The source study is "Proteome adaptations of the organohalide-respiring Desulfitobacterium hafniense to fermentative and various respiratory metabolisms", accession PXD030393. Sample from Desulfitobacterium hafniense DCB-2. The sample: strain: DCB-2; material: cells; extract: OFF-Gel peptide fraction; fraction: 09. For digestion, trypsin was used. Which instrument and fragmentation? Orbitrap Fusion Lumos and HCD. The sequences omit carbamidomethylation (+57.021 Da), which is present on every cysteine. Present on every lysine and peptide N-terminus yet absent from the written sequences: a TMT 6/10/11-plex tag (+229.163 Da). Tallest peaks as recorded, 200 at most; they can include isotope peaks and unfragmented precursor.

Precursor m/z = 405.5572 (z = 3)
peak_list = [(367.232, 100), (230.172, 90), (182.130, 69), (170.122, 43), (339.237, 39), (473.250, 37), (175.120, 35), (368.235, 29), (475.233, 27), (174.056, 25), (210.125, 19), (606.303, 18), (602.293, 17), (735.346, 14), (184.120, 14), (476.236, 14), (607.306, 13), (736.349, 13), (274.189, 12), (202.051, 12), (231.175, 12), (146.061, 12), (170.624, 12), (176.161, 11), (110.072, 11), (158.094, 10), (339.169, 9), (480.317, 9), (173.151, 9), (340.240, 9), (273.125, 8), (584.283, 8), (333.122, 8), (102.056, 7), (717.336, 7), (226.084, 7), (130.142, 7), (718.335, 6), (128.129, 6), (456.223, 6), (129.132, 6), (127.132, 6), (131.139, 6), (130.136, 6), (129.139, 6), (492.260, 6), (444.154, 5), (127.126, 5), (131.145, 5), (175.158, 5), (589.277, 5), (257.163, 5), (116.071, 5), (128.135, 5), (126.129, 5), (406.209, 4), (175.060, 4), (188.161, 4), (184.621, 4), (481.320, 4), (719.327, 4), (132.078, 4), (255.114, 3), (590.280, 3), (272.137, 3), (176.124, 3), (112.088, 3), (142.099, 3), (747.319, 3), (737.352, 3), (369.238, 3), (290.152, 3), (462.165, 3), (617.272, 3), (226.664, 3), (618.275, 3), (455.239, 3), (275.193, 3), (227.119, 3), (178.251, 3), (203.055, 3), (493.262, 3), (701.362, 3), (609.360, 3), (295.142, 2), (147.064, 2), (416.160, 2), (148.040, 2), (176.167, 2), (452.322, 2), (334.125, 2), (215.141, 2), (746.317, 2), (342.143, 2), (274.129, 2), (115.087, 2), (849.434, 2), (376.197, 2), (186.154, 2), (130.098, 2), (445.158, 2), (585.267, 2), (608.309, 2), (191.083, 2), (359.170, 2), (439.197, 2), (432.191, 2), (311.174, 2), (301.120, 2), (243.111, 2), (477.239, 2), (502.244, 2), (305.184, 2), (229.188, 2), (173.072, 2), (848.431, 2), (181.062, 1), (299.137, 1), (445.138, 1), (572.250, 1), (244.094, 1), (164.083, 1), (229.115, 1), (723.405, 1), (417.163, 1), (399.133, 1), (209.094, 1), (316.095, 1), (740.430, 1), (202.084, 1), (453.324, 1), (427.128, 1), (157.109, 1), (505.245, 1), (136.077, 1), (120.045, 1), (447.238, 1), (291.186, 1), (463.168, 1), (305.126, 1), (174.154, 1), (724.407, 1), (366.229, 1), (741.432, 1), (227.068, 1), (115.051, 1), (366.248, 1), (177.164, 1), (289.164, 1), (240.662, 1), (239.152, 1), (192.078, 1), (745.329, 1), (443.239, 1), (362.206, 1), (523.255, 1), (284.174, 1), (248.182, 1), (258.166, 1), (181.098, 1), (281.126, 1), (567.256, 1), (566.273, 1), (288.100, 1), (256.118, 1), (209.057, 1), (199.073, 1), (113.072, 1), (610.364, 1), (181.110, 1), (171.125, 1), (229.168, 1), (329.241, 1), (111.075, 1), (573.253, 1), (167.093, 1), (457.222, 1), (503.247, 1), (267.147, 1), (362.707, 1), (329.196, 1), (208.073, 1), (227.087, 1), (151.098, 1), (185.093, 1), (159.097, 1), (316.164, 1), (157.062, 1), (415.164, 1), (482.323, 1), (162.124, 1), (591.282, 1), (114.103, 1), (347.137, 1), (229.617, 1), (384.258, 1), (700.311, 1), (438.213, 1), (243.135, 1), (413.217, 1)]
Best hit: HIENW(diox)VR (prob. 90%)
Mods: dioxidation on W5; Molecular formula: C51[13C]4H84N15[15N]O15; Precursor mass error: +7.5 ppm; Explained intensity: 56%; Bond coverage: 6 of 6; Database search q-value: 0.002; Observed mass: 1213.650 Da; Stretches of unproven order: none
Identified fragments: b1 367.232, whole tag 230.172, a1 339.237, y1 175.120, b1 13C 368.235, y3-NH3 475.233, y4 606.303, y5 735.346, b1^2 184.120, y3-NH3 13C 476.236, y4 13C 607.306, y5 13C 736.349, y2 274.189, whole tag 13C 231.175, Imm-H 110.072, y1-NH3 158.094, b2 480.317, a1 13C 340.240, Imm-E 102.056, y5-H2O 717.336, reporter 130.142, y5-H2O 13C 718.335, reporter 128.129, reporter 129.132, reporter 127.132, reporter 131.139, reporter 130.136, reporter 129.139, y3 492.260, internal ENW(diox)-H2O 444.154, reporter 127.126, reporter 131.145, y4-NH3 589.277, y2-NH3 257.163, reporter 128.135, reporter 126.129, b1^2 13C 184.621, b2 13C 481.320, y4-NH3 13C 590.280, y1 13C 176.124, Imm-R-NH3 112.088, y5 13C2 737.352, b1 13C2 369.238, internal ENW(diox) 462.165, y2 13C 275.193, y3 13C 493.262, b3 609.360, y4-NH3^2 295.142, a2 452.322, internal ENW(diox)-H2O 13C 445.158, y4 13C2 608.309, y5-H2O^2 359.170, internal NW(diox)V 432.191, y3-NH3 13C2 477.239, b3^2 305.184, y6 848.431, b4 723.405, a2 13C 453.324, y1-H2O 157.109, internal ENW(diox) 13C 463.168, b4 13C 724.407, b2^2 240.662, b4^2 362.206, y2-NH3 13C 258.166, b3 13C 610.364, Imm-H 13C 111.075, b4^2 13C 362.707, y1-NH3 13C 159.097, b2 13C2 482.323, y4-NH3 13C2 591.282